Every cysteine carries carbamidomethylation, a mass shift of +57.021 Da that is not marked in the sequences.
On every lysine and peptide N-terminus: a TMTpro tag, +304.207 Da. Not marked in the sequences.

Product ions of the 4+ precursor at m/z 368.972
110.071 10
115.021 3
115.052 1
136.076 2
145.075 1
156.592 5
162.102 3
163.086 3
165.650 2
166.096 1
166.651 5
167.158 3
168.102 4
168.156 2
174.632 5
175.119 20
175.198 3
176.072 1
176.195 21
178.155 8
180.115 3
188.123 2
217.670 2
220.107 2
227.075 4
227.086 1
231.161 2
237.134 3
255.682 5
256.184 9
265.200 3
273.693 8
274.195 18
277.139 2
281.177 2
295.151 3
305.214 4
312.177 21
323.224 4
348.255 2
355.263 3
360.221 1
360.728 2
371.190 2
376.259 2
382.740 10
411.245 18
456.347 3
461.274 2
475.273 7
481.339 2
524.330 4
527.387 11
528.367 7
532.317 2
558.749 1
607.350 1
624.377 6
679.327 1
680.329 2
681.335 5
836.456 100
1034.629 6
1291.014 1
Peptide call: RYPDLLVHR (99%)
Modifications: only the fixed ones
Chemical formula: C61[13C]7H110N18[15N]2O16
Backbone bonds with an ion: 7 of 8
Stretches of unproven order: P3-D4
Peak assignments: 836.456 b4; 312.177 y2; 175.119 y1; 411.245 y3; 110.071 imm. H; 475.273 b5++; 624.377 b2; 156.592 y2++; 305.214 whole tag; 524.330 y4; 295.151 y2-NH3; 237.134 internal VH; 231.161 b1++; 136.076 imm. Y; 607.350 b2-NH3

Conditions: Digestion enzyme: trypsin. The measurements were made on Orbitrap Exploris 480. Charge deconvolution was applied to those fragments whose charge was readable.